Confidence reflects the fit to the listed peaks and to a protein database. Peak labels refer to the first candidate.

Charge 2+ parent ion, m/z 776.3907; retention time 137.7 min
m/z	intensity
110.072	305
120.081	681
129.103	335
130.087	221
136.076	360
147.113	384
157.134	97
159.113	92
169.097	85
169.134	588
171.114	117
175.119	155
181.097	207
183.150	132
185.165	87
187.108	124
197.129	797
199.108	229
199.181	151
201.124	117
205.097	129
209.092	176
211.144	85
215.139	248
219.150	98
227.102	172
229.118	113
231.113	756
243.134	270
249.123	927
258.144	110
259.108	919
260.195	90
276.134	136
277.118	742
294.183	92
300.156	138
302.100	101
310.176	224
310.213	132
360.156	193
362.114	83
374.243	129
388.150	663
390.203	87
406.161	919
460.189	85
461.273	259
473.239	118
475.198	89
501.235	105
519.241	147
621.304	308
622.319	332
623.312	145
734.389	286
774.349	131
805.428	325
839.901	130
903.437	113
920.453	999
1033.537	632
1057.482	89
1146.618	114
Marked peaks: y1 +K at 147.113 | y2 +L at 260.195 | y3 +N at 374.243 | y4 +S at 461.273 | y5 +C[Carbamidomethyl] at 621.304 | y6 +L at 734.389 | y7 +A at 805.428 | y8 +D at 920.453 | y9 +I at 1033.537 | y10 +I at 1146.618 | b2 +EF at 277.118 | b3 +E at 406.161 | b4 +I at 519.241 | y1-H2O at 129.103 | y1-NH3 at 130.087 | y8-NH3 at 903.437 | b2-H2O at 259.108 | b3-H2O at 388.150 | b4-H2O at 501.235 | a2 at 249.123 | ID-CO internal at 201.124 | EI-CO internal at 215.139 | ID internal at 229.118 | EI internal at 243.134 | IDA internal at 300.156 | C[Carbamidomethyl]SN internal at 362.114 | FEI internal at 390.203 | DALC[Carbamidomethyl] internal at 460.189 | LC[Carbamidomethyl]SN internal at 475.198 | imm(F) at 120.081
Plausible peptides:
  EFEIIDALC[Carbamidomethyl]SNLK | very high
Elemental formula: C68H110N16O23S
Calculated mass: 1550.7650 Da
Error: +1.2 ppm
Share of listed intensity explained: 60%
Backbone bonds with an ion: 11 of 12
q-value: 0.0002
Species: Caenorhabditis elegans

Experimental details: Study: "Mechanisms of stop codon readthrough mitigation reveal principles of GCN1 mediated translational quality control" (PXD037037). The study's record names Caenorhabditis elegans and Homo sapiens. Digestion enzyme: trypsin. Instrument = Q Exactive HF; fragmentation = HCD.